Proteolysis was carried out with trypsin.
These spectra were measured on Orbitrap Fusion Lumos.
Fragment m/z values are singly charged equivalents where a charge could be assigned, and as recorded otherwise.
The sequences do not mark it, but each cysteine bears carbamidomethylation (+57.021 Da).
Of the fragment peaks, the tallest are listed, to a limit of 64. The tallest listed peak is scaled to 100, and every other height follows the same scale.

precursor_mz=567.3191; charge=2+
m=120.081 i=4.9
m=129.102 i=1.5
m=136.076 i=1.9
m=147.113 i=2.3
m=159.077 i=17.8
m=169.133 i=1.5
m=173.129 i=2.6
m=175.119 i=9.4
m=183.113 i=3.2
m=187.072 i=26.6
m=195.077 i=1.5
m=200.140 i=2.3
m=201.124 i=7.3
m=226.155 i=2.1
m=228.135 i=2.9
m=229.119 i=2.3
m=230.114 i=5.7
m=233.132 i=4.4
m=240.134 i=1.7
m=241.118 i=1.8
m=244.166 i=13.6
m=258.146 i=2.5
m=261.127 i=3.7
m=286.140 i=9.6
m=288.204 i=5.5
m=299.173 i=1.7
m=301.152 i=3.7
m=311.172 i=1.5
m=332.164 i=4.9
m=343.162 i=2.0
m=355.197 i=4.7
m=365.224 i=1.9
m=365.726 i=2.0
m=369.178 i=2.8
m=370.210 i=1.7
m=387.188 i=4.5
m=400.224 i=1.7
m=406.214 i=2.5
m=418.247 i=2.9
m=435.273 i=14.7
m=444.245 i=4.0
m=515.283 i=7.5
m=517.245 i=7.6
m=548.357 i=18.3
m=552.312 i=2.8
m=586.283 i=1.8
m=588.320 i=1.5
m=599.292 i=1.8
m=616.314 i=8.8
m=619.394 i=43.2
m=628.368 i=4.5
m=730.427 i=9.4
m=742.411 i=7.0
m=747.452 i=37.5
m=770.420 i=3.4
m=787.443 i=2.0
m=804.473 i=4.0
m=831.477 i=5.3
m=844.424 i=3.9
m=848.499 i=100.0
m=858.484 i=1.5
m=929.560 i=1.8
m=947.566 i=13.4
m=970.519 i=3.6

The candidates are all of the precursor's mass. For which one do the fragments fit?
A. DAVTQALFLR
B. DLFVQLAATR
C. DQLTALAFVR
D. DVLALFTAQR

DAVTQALFLR, candidate A.

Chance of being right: 0.99
Identified fragments: 848.499 y7, 619.394 y5, 747.452 y6, 187.072 b2, 548.357 y4, 159.077 a2, 435.273 y3, 947.566 y8, 286.140 b3, 730.427 y6-NH3, 175.119 y1, 201.124 internal VT, 230.114 internal TQ, 288.204 y2, 831.477 y7-NH3, 120.081 F immonium, 387.188 b4, 301.152 internal TQA, 183.113 internal VT-H2O, 418.247 y3-NH3, 369.178 b4-H2O, 173.129 internal VT-CO, 258.146 a3, 586.283 b6, 929.560 y8-H2O